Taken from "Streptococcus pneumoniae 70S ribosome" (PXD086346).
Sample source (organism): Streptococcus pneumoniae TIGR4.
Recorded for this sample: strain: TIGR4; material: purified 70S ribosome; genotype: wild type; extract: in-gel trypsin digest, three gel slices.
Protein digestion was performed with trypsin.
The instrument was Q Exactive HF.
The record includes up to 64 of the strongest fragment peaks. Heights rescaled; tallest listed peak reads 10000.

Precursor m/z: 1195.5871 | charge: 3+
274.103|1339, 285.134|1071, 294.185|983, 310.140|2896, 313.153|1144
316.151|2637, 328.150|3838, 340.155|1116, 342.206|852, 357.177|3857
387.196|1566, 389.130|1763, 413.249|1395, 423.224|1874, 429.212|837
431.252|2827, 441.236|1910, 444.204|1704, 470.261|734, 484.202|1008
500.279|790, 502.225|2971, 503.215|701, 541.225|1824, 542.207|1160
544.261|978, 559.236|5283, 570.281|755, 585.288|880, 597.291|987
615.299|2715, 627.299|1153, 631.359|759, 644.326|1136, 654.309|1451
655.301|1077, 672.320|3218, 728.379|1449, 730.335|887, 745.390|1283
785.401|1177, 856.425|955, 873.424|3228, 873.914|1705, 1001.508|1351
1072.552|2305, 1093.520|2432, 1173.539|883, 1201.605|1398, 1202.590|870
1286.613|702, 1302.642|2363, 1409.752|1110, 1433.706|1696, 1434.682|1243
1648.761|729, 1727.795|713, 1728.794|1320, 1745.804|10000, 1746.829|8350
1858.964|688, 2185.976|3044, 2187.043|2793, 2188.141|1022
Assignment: SDIQDILDSGEIIPETLPSQMTEAQQNTVHFK
Posterior probability: 0.99
Intensity explained: 62% | Cleavages seen: 18 of 31 | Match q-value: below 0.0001 | Protein match: PTS system glucose-specific EIICBA component (exp5, P35595) | Organism: Streptococcus pneumoniae | Neutral mass: 3583.739 Da | Order not fixed by the main ion series: S1-I3, D8-E11, P14-L17, S19-Q20, T28-H30, F31-K32
Matched peaks: 274.103 is int. SGE | 285.134 is int. HF | 294.185 is y2 | 310.140 is int. PET-H2O | 313.153 is int. PSQ | 316.151 is b3 | 328.150 is int. PET | 357.177 is int. DIQ | 389.130 is int. DSGE | 441.236 is int. IPET | 444.204 is b4 | 470.261 is int. IQDI | 541.225 is b5-H2O | 542.207 is b5-NH3 | 559.236 is b5 | 631.359 is y5 | 644.326 is a6 | 654.309 is b6-H2O | 655.301 is b6-NH3 | 672.320 is b6 | 728.379 is y6-NH3 | 745.390 is y6 | 785.401 is b7 | 856.425 is y7-NH3 | 873.424 is y15++ | 1001.508 is y8 | 1072.552 is y9 | 1093.520 is y19++ | 1173.539 is b11 | 1201.605 is y10 | 1286.613 is b12 | 1302.642 is y11 | 1433.706 is y12 | 1648.761 is y14 | 1727.795 is y15-H2O | 1728.794 is y15-NH3 | 1745.804 is y15